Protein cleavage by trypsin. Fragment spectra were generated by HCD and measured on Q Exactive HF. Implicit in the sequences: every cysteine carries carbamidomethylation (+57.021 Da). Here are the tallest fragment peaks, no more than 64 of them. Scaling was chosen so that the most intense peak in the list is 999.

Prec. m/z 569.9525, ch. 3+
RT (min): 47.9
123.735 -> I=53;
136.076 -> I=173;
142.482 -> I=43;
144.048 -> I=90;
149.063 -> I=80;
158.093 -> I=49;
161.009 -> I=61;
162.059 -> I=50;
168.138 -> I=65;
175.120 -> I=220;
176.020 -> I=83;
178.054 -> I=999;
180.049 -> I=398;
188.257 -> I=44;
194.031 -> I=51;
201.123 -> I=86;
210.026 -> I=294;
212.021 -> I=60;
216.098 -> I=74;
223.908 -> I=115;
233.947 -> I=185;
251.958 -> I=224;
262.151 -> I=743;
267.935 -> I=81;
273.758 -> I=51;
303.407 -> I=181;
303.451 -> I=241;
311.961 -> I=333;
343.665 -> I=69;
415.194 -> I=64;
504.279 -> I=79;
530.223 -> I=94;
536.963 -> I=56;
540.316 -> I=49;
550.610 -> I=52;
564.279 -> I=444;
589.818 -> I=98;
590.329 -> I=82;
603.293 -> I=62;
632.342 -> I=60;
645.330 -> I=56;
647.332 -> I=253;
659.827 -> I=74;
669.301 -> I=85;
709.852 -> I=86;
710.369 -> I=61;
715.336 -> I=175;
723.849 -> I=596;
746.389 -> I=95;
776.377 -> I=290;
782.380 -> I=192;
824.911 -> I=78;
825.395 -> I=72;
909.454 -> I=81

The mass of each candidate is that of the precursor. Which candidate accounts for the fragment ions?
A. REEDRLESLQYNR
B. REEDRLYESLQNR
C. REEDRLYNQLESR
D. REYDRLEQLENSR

Candidate C, REEDRLYNQLESR.

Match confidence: confident, 99%
Fragment ions: 262.151 -> y2, 723.849 -> b11(2+), 564.279 -> prec-NH3(3+), 776.377 -> y12(2+), 647.332 -> y10(2+), 175.120 -> y1, 782.380 -> b6-NH3, 715.336 -> b11-NH3(2+), 136.076 -> immonium Y, 589.818 -> y9(2+), 746.389 -> y6, 530.223 -> b4, 669.301 -> b5-NH3, 909.454 -> y7, 504.279 -> y4, 343.665 -> b5(2+), 415.194 -> b3, 632.342 -> y5, 158.093 -> y1-NH3